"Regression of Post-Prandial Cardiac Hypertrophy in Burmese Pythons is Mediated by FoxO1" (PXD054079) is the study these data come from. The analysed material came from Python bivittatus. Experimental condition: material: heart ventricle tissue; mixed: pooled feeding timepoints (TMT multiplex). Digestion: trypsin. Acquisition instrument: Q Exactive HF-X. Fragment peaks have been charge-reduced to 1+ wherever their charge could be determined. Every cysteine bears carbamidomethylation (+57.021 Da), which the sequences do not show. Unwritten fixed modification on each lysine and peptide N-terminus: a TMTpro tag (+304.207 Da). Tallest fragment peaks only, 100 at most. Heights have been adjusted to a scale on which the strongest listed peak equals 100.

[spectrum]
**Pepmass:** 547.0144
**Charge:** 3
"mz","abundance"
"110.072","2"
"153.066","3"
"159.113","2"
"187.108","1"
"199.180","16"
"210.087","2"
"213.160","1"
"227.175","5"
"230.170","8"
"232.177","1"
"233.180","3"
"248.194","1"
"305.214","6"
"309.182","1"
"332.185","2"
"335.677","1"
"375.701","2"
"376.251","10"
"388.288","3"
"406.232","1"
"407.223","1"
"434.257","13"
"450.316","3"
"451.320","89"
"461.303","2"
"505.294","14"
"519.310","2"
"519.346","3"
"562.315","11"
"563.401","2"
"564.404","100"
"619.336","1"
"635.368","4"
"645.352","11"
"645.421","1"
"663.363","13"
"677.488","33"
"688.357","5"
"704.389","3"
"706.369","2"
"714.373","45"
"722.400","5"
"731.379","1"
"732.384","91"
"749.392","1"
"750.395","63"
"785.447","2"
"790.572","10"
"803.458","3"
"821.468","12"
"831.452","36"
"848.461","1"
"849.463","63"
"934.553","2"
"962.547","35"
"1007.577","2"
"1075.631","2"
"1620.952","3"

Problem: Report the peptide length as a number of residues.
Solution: Residues: 10.

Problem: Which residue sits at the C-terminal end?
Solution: Residue: lysine (K).

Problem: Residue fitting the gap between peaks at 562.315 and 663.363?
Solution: It works out to 101.048, which fits threonine (T) (residue mass 101.048).

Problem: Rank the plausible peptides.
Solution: AEGTSVLIIK, 99%

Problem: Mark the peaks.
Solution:
m/z 451.320: y1
m/z 564.404: y2
m/z 677.488: y3
m/z 790.572: y4
m/z 376.251: b1
m/z 505.294: b2
m/z 562.315: b3
m/z 663.363: b4
m/z 750.395: b5
m/z 849.463: b6
m/z 962.547: b7
m/z 1075.631: b8
m/z 645.352: b4-H2O
m/z 732.384: b5-H2O
m/z 831.452: b6-H2O
m/z 635.368: a4
m/z 722.400: a5
m/z 821.468: a6
m/z 934.553: a7
m/z 159.113: internal SV-CO
m/z 187.108: internal SV
m/z 199.180: internal LI-CO
m/z 213.160: internal VL
m/z 227.175: internal LI
m/z 305.214: cleaved tag

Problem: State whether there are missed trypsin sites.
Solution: None were missed.